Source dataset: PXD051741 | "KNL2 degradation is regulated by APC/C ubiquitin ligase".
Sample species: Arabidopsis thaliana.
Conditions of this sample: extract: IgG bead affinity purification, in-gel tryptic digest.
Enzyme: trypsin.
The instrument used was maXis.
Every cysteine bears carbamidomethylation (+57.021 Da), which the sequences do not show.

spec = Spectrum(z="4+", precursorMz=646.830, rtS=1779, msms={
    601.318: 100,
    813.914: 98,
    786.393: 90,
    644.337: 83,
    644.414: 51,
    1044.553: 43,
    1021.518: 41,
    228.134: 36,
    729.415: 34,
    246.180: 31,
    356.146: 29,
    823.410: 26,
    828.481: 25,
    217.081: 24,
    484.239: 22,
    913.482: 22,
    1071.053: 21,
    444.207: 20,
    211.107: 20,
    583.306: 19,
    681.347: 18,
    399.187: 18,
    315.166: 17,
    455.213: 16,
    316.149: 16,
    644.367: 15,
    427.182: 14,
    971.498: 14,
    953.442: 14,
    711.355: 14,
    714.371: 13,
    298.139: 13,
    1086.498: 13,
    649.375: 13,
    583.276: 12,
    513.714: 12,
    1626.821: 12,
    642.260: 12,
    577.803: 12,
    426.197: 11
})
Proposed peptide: VQSEVTDAKPEEVQSEVKPEEVK - high, 99%
Theoretical neutral mass: 2583.2916 Da; Explained intensity: 75%; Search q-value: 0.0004; Precursor neutral mass: 2583.291 Da; Specificity: one end was not made by the enzyme
Ions assigned:
211.107,b2-NH3
217.081,internal-SE
228.134,b2
246.180,y2
298.139,b3-NH3
315.166,b3
316.149,internal-SEV
356.146,internal-PEE
426.197,b4-H2O
427.182,b4-NH3
444.207,b4
455.213,internal-PEEV
484.239,internal-KPEE
577.803,y10-H2O 2+
583.276,internal-PEEVQ
583.306,y5-H2O
601.318,y5
681.347,y18 3+
714.371,y19 3+
729.415,y6
786.393,y21 3+
813.914,y14 2+
828.481,y7
913.482,y16 2+
1021.518,y18 2+
1044.553,y9
1071.053,y19 2+
1626.821,y14